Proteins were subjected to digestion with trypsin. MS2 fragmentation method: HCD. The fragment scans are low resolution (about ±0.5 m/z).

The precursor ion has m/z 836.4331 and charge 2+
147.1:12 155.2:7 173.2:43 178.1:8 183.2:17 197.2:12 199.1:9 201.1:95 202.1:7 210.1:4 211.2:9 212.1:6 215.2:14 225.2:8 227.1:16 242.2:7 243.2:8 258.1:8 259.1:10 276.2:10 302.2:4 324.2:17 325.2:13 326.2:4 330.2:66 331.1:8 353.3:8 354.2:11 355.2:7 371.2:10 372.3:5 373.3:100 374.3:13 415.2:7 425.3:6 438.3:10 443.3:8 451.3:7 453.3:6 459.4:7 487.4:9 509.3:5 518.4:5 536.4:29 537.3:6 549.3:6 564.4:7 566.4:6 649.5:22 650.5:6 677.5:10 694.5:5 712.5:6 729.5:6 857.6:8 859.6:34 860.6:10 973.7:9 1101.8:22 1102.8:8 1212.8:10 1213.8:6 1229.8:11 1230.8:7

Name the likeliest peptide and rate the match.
{"AEEIQGANPILYPEK": 0.99}

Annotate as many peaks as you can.
147.1  y1
276.2  y2
373.3  y3
536.4  y4
649.5  y5
859.6  y7
973.7  y8
487.4  y8(2+)
1101.8  y10
1229.8  y11
201.1  b2
330.2  b3
443.3  b4
518.4  y4-H2O
183.2  b2-H2O
425.3  b4-H2O
173.2  a2
302.2  a3
415.2  a4
374.3  y3 isotope
537.3  y4 isotope
650.5  y5 isotope
860.6  y7 isotope
1102.8  y10 isotope
1230.8  y11 isotope